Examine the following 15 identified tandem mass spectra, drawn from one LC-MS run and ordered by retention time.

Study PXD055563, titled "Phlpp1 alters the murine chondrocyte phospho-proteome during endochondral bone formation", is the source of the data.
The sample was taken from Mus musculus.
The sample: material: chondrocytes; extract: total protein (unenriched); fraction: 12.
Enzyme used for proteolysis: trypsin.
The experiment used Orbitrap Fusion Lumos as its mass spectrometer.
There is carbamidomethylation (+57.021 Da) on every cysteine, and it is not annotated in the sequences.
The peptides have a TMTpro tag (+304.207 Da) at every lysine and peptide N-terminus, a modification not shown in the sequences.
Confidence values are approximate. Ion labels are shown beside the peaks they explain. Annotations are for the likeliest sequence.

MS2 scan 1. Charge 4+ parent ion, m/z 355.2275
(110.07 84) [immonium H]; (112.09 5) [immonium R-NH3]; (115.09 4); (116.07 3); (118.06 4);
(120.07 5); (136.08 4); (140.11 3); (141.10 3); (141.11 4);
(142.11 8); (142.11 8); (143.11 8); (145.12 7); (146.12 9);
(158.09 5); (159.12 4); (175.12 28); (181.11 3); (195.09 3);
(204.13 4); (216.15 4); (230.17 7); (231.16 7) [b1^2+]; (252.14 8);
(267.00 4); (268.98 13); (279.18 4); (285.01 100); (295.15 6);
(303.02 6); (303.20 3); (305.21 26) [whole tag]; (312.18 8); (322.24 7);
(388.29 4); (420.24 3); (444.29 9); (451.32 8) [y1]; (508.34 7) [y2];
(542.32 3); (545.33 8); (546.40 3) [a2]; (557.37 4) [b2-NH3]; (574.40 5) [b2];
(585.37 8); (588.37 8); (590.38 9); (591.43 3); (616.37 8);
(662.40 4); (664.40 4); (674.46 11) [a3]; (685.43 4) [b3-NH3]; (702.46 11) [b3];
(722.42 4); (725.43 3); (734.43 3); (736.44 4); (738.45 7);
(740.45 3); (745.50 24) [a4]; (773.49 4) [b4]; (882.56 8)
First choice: RLQAHGK
Confidence: 0.99
Other possibilities: -
Monoisotopic mass: 1416.8811 Da; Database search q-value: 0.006

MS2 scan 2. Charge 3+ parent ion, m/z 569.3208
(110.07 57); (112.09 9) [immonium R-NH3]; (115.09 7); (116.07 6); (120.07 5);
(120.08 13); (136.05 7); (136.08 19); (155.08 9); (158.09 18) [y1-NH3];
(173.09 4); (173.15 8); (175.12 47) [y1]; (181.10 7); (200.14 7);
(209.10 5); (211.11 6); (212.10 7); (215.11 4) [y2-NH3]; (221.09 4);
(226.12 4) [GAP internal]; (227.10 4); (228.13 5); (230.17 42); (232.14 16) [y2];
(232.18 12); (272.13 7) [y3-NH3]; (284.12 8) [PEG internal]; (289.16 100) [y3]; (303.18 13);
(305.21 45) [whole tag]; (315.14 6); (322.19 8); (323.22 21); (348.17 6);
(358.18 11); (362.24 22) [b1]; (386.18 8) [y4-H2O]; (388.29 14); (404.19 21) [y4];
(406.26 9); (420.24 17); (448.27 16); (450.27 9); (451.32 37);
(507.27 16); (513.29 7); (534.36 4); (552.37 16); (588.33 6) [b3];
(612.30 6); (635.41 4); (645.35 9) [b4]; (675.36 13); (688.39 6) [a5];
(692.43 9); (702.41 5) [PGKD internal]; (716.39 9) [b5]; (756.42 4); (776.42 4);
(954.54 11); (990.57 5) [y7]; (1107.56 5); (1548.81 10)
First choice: GPEGAPGKDGGR
Confidence: 0.99
Other possibilities: -
Monoisotopic mass: 1704.9404 Da; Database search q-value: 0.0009

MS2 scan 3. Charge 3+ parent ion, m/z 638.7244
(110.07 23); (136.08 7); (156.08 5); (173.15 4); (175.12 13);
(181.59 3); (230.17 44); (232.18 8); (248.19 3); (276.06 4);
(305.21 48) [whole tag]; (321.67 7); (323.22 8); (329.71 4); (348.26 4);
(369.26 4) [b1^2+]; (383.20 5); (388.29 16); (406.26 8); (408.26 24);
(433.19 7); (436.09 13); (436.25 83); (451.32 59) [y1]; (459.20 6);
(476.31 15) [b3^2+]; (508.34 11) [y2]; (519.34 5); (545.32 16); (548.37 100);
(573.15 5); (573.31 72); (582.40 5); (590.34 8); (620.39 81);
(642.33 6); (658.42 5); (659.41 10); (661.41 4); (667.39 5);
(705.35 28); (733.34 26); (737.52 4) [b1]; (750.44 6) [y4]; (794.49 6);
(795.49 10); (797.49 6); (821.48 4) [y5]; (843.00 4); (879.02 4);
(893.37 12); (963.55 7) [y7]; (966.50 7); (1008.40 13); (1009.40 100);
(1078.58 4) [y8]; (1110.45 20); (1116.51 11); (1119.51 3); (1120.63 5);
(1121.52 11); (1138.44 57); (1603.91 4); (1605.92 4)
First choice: KVDAAANQGK
Confidence: 0.90
Other possibilities: -
Monoisotopic mass: 1913.1516 Da; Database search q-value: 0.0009

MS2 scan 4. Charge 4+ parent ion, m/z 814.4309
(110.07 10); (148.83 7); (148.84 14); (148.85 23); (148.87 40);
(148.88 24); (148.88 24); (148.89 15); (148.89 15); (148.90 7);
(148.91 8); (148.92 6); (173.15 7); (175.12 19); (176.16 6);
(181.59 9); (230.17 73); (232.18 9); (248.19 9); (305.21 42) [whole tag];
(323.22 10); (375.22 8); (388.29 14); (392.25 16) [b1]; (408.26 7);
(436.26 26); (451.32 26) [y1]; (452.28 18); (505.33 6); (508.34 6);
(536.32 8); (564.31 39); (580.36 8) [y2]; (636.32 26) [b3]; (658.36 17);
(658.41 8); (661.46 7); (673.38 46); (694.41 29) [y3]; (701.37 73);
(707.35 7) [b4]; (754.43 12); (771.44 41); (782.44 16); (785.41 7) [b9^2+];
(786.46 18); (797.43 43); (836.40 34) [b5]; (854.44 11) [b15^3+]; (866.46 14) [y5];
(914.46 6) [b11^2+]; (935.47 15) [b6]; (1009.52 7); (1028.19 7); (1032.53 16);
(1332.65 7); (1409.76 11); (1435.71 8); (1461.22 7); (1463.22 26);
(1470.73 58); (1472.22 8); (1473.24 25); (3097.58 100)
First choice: SEDAEVSKDEEEKGDNEK
Confidence: 0.99
Other possibilities: -
Monoisotopic mass: 3253.6944 Da; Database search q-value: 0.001

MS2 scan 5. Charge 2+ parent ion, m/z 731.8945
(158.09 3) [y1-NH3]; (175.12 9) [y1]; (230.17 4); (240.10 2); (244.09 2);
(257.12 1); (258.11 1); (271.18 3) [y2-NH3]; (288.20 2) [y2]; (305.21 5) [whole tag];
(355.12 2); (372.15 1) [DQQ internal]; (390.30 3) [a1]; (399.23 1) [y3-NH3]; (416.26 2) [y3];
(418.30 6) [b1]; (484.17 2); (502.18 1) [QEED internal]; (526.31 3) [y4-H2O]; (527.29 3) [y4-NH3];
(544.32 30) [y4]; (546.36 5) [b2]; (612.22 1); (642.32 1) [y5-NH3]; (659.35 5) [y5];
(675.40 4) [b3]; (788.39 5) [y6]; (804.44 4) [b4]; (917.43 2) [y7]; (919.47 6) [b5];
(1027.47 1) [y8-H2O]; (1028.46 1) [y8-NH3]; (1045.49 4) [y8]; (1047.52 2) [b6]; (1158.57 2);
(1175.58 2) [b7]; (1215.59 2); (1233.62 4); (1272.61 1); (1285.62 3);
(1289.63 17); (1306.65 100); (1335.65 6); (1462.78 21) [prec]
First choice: LQEEDQQLR
Confidence: 0.99
Other possibilities: -
Monoisotopic mass: 1461.7748 Da; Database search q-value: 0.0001

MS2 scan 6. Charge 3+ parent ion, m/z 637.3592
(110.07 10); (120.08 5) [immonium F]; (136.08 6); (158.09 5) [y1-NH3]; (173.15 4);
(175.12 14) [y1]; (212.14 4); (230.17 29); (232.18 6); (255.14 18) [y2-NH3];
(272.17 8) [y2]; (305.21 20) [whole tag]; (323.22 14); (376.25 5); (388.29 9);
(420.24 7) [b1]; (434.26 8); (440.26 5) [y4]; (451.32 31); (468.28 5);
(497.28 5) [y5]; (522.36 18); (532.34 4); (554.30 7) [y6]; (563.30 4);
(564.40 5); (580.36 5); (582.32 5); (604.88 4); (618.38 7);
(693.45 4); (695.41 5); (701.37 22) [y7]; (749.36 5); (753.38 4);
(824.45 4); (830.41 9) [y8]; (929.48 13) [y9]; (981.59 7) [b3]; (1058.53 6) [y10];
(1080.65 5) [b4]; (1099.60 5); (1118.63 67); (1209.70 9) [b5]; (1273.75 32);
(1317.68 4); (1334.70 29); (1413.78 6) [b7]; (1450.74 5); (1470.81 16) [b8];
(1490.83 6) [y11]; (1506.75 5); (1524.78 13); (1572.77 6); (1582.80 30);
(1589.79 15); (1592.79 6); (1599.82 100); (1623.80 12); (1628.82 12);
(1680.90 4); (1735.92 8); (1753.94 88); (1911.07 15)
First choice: DKEVEFGGPAPR
Confidence: 0.99
Other possibilities: -
Monoisotopic mass: 1909.0555 Da; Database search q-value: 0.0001

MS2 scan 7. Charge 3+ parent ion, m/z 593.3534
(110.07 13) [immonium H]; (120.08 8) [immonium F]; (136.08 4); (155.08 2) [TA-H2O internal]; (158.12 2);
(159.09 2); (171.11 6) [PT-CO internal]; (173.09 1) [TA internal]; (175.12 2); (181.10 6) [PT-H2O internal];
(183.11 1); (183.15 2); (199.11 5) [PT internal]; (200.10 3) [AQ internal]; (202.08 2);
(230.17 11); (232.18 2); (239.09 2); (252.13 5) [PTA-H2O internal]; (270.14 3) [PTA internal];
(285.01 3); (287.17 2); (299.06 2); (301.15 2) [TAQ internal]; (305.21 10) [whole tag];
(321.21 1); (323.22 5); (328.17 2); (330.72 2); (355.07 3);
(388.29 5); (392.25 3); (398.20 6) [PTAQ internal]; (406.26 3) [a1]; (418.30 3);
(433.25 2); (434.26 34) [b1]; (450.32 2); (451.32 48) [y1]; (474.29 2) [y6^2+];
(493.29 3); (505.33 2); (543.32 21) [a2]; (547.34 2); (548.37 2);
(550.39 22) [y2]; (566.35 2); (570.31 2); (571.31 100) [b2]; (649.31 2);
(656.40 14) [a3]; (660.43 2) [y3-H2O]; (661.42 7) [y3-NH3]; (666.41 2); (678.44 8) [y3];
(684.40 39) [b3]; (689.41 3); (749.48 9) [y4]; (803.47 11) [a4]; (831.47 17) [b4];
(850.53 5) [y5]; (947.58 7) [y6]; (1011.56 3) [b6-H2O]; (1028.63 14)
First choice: EHLFPTAQVK
Confidence: 0.99
Other possibilities: -
Monoisotopic mass: 1777.0384 Da; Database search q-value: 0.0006

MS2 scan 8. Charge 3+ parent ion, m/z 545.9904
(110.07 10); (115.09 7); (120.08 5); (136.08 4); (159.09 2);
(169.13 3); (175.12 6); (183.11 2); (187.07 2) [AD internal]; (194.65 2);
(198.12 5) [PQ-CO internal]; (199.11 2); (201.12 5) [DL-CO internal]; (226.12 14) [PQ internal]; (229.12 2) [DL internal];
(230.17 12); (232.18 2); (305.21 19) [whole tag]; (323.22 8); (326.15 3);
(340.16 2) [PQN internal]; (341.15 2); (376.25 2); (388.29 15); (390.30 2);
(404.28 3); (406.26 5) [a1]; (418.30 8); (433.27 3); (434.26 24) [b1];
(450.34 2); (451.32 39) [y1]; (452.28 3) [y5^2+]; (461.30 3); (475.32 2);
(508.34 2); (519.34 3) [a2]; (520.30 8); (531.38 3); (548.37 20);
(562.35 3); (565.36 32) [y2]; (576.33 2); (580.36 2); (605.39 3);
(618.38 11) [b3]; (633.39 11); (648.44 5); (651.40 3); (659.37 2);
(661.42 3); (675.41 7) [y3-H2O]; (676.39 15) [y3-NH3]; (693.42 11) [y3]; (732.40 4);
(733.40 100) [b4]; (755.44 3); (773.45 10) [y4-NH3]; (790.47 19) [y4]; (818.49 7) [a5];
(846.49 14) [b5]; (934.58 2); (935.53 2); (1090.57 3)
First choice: ELADLPQNK
Confidence: 0.99
Other possibilities: -
Monoisotopic mass: 1634.9489 Da; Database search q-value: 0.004

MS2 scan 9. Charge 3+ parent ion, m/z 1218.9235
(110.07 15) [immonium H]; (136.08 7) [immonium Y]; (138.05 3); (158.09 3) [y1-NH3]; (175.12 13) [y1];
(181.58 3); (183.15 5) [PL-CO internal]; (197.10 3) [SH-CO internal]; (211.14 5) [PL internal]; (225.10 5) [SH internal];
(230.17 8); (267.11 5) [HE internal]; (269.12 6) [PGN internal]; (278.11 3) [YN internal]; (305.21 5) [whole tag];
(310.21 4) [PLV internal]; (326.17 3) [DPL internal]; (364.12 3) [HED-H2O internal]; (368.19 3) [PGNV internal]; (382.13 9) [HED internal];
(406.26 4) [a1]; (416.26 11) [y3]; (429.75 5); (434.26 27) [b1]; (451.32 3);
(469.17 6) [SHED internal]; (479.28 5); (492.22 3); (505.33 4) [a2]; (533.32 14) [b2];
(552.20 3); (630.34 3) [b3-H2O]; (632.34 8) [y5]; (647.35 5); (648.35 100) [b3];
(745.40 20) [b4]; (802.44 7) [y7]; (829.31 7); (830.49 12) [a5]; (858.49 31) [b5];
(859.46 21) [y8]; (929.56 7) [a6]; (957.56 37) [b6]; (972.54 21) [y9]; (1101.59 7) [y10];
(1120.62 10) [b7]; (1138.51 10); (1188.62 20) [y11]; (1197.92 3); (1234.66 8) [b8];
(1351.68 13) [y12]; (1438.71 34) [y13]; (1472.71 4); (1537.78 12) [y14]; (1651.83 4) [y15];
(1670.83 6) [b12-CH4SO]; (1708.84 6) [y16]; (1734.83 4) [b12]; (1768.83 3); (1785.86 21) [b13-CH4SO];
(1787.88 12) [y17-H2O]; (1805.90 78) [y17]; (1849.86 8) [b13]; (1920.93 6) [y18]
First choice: EVDPLVYNM(ox)SHEDPGNVSYSEIGGLSEQIR
Confidence: 0.99
Other possibilities: -
Monoisotopic mass: 3653.7480 Da; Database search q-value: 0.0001

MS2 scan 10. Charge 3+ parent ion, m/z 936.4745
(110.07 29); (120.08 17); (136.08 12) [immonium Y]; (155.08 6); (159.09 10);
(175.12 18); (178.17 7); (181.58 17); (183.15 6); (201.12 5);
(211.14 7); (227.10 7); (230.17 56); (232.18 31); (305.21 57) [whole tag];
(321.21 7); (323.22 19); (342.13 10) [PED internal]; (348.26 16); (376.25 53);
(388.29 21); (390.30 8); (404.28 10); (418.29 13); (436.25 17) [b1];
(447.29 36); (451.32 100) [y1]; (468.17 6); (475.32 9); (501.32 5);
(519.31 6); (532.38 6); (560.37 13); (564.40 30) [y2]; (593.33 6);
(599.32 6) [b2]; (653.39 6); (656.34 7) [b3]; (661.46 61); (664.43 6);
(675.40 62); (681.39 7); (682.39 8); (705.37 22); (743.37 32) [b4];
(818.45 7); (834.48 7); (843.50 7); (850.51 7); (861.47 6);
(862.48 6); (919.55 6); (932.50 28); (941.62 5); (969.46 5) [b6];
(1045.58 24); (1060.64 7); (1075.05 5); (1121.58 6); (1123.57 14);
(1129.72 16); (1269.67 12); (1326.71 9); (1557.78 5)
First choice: MYGSPEDGSIDEANLSCILK
Confidence: 0.90
Other possibilities: -
Monoisotopic mass: 2806.4014 Da; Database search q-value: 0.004

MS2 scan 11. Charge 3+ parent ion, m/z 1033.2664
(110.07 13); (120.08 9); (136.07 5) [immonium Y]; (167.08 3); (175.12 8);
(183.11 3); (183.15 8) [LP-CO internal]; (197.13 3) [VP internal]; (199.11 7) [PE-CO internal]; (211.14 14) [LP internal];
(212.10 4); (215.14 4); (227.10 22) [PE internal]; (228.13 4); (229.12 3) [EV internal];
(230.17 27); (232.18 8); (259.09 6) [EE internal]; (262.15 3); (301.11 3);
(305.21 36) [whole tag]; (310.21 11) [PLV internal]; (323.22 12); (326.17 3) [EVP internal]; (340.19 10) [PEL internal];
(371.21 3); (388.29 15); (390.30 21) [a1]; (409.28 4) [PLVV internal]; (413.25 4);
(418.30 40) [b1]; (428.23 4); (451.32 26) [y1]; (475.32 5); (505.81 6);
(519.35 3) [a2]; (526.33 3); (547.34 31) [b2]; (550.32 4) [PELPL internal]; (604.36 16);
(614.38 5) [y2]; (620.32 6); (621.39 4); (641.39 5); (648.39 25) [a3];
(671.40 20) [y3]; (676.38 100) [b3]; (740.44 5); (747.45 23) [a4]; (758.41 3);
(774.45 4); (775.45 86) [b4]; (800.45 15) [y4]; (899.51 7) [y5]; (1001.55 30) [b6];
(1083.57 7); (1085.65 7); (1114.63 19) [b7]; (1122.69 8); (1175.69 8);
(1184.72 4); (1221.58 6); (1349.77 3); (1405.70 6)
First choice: IEEVPELPLVVEDKVEGYK
Confidence: 0.99
Other possibilities: -
Monoisotopic mass: 3096.7780 Da; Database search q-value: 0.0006

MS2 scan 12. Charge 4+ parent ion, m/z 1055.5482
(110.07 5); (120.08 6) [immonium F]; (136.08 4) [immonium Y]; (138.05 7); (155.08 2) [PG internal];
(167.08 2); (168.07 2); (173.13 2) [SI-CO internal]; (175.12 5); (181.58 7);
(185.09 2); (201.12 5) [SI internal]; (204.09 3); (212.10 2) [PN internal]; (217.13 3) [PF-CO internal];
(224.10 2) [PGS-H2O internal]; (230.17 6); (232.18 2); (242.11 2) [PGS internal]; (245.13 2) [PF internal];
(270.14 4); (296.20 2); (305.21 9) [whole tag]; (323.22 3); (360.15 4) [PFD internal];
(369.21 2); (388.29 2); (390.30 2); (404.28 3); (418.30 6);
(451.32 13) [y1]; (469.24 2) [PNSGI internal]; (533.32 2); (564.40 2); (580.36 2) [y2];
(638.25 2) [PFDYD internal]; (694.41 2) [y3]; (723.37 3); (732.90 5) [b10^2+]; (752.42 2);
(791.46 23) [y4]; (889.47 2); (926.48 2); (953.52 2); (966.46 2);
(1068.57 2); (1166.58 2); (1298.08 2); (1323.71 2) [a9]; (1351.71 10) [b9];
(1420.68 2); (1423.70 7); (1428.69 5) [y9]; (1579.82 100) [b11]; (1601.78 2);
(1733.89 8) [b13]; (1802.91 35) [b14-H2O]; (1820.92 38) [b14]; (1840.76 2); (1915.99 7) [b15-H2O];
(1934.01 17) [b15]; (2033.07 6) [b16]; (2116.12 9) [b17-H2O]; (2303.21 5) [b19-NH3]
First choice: YCVRPNSGIIDPGSIVTVSVMLQPFDYDPNEK
Confidence: 0.90
Other possibilities: -
Monoisotopic mass: 4218.1626 Da; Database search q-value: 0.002

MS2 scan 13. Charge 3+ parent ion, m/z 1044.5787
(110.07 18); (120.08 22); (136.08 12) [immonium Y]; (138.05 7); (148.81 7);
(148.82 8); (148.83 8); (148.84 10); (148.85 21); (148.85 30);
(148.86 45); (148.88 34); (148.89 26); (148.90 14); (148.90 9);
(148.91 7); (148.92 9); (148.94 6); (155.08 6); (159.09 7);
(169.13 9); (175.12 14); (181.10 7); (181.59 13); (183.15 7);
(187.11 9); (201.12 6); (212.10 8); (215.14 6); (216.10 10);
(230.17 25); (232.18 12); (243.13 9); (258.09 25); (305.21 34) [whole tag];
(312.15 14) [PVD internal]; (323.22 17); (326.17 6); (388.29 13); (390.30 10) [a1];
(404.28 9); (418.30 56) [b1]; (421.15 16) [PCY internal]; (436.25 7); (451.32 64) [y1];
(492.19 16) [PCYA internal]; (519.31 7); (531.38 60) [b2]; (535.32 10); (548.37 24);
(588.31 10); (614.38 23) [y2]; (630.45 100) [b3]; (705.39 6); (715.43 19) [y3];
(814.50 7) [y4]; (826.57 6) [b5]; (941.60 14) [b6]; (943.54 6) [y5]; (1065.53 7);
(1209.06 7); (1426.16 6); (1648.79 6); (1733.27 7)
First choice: LLVPVDVDTNTPCYALIEVTYK
Confidence: 0.90
Other possibilities: -
Monoisotopic mass: 3130.7121 Da; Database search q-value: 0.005

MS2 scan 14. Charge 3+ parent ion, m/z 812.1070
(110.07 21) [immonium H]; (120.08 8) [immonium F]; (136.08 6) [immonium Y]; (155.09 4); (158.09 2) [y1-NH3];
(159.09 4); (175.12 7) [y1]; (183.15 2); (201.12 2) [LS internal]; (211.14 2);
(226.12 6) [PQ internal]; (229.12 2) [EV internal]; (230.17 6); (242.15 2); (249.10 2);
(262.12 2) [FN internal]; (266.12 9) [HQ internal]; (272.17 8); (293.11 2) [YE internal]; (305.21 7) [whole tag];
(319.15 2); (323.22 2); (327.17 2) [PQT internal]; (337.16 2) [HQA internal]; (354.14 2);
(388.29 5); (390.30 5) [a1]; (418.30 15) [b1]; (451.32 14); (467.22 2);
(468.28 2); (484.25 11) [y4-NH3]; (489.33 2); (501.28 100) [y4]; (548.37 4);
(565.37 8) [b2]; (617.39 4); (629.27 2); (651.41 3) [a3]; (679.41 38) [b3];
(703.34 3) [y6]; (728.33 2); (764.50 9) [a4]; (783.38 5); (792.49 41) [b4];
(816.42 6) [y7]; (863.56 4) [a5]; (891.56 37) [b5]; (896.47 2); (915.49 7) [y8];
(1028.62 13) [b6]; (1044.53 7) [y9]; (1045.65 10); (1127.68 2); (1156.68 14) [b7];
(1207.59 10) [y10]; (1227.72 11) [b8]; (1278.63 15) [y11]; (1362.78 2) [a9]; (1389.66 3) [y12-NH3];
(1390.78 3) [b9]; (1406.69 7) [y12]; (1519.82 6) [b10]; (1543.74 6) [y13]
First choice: LFNLVHQAYEVLSDPQTR
Confidence: 0.99
Other possibilities: -
Monoisotopic mass: 2433.2977 Da; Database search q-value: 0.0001

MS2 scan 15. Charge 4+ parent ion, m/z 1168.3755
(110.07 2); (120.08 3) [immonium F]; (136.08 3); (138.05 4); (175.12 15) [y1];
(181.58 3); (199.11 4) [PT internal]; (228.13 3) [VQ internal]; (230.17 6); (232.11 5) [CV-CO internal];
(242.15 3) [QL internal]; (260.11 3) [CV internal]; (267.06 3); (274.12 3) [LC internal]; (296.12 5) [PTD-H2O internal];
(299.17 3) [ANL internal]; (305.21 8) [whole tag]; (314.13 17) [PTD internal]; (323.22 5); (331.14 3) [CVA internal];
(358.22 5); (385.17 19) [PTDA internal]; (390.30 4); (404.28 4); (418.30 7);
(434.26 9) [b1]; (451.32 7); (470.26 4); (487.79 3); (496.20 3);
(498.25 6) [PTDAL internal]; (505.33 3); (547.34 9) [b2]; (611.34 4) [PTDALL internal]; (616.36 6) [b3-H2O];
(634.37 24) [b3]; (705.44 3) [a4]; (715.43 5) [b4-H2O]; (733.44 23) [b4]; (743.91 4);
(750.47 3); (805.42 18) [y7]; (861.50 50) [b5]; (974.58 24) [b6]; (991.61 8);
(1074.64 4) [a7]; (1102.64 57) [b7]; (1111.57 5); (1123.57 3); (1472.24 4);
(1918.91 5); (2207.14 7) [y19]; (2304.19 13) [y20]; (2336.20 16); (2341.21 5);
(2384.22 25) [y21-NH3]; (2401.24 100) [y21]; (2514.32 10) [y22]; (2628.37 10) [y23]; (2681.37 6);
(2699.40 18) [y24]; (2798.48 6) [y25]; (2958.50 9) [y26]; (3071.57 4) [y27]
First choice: ELSVQLQPTDALLCVANLPPSLTQAQFEELVRPFGSLER
Confidence: 0.90
Other possibilities: -
Monoisotopic mass: 4669.4750 Da; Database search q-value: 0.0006